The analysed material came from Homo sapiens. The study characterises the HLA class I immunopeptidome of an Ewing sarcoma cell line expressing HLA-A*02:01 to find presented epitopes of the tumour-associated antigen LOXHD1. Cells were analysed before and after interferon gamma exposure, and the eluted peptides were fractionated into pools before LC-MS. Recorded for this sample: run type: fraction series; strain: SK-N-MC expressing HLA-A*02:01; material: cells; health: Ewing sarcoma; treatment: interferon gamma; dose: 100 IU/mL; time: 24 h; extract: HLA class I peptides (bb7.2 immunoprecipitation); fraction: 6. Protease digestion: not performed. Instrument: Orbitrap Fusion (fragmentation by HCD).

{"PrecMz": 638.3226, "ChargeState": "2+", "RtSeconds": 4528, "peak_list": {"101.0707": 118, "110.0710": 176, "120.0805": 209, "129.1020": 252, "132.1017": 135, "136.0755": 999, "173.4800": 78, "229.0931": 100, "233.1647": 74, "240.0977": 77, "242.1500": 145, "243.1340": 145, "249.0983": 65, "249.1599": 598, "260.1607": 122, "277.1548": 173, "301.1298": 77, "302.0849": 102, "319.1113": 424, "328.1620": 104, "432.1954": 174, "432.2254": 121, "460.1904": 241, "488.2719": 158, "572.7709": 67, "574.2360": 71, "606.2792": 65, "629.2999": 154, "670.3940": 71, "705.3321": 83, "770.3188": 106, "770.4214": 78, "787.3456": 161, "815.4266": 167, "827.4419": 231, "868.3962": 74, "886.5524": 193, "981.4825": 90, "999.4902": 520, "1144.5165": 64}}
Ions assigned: 101.0707 (imm(Q)), 110.0710 (imm(H)), 132.1017 (y1), 136.0755 (imm(Y)), 242.1500 (int LQ), 249.1599 (a2), 277.1548 (b2), 301.1298 (int HY), 432.2254 (y3), 572.7709 (b10++), 770.4214 (y6), 827.4419 (y7), 981.4825 (b9), 999.4902 (y9)
Candidate sequences:
1. YLGDGPLQHYI (confident, 99%)
Modifications: none | Molecular formula: C60H86N14O17 | Explained intensity: 50% | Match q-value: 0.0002 | From protein: Nicastrin (NCSTN, Q92542) | Taxon: Homo sapiens | Residues whose order the peaks leave open: Y1-L2, G3-D4, P6-Q8